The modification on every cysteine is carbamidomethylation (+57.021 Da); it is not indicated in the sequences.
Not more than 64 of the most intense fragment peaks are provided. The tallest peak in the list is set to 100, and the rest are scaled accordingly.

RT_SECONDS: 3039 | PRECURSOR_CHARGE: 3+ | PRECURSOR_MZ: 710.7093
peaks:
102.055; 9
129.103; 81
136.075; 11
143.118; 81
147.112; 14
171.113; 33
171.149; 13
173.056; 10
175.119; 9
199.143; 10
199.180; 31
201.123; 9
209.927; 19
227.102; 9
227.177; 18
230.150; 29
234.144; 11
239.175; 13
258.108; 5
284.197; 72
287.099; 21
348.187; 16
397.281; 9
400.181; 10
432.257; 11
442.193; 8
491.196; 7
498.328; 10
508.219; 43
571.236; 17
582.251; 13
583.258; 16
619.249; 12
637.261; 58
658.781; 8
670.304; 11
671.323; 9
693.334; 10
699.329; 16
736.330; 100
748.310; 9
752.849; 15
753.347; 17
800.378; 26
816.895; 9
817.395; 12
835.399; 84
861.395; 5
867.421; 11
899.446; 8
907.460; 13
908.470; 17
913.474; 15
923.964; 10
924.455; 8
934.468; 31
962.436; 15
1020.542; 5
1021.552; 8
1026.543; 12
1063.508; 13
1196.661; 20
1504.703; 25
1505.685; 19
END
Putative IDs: {"GIIITKPESQEVVVECNSK": "99%"}
PTMs: only the fixed ones
Formula: C91H156N24O32S
Mass error: +1.1 ppm
Backbone bonds with an ion: 14 of 18
Protein match: Ion-translocating oxidoreductase complex subunit B (rnfB, Q18B01)
Neutral mass: 2129.106 Da
Order not fixed by the main ion series: G1-I2, P7-Q10
Peak labels: 147.112 [y1] | 234.144 [y2] | 348.187 [y3] | 508.219 [y4] | 637.261 [y5] | 736.330 [y6] | 835.399 [y7] | 934.468 [y8] | 1063.508 [y9] | 1504.703 [y13] | 752.849 [y13++] | 816.895 [y14++] | 867.421 [y15++] | 923.964 [y16++] | 171.113 [b2] | 284.197 [b3] | 397.281 [b4] | 498.328 [b5] | 1196.661 [b11] | 129.103 [y1-H2O] | 491.196 [y4-NH3] | 619.249 [y5-H2O] | 817.395 [y7-H2O] | 143.118 [a2] | 171.149 [internal VV-CO] | 199.143 [internal VV] | 199.180 [internal II-CO] | 227.102 [internal PE] | 227.177 [internal II] | 230.150 [internal TK] | 258.108 [internal QE] | 442.193 [internal PESQ] | 571.236 [internal PESQE] | 670.304 [internal PESQEV] | 102.055 [immonium E] | 753.347 [y13++ 13C]

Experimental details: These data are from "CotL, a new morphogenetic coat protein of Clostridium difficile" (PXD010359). The sample was sourced from Clostridioides difficile 630. Recorded for this sample: strain: 630; material: spores; extract: total spore proteins, urea 8 M. Digest: trypsin. MS2 spectra: HCD, acquired on Q Exactive HF.